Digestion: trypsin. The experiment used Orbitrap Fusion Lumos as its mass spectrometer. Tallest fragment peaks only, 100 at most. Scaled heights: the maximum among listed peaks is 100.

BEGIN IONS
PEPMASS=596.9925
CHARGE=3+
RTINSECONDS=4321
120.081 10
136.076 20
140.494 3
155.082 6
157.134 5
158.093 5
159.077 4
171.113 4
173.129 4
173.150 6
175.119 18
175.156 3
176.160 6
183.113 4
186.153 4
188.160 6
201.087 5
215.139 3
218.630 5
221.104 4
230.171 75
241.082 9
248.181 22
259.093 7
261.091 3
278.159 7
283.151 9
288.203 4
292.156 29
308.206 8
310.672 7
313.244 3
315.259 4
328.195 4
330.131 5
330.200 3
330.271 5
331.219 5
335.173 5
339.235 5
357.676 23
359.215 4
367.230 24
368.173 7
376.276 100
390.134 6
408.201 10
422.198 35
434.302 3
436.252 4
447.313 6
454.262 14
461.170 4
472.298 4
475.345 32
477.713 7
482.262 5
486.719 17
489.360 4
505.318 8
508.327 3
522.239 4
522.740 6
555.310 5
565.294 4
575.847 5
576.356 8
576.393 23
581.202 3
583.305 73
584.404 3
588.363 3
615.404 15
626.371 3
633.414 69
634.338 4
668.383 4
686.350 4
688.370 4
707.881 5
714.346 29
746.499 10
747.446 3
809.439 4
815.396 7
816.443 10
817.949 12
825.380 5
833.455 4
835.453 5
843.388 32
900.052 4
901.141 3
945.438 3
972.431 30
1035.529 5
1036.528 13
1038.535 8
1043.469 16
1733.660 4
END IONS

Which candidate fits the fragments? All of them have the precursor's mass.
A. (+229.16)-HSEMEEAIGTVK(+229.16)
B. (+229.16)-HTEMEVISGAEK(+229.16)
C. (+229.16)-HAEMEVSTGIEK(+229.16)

A

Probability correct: 0.99
Peaks accounted for:
y_1: 376.276
tag ion: 230.171
b_3: 583.305
y_4: 633.414
b_5++: 422.198
y_2: 475.345
b_5: 843.388
b_6: 972.431
b_3++: 292.156
b_4: 714.346
b_1: 367.230
y_3: 576.393
b_4++: 357.676
b_6++: 486.719
b_7: 1043.469
y_4-H2O: 615.404
b_2: 454.262
y_5: 746.499
b_3-H2O++: 283.151
internal EE-H2O: 241.082
y_4-H2O++: 308.206
b_6-H2O++: 477.713
a_5: 815.396
internal EE: 259.093
internal EME: 390.134
a_1: 339.235
internal EA: 201.087
internal EEA: 330.131
b_2-H2O++: 218.630
b_5-H2O: 825.380
a_3: 555.310
a_4: 686.350
internal GT: 159.077
b_3-H2O: 565.294
b_2-H2O: 436.252
b_7++: 522.239
internal IG: 171.113
internal MEEA: 461.170
internal EM: 261.091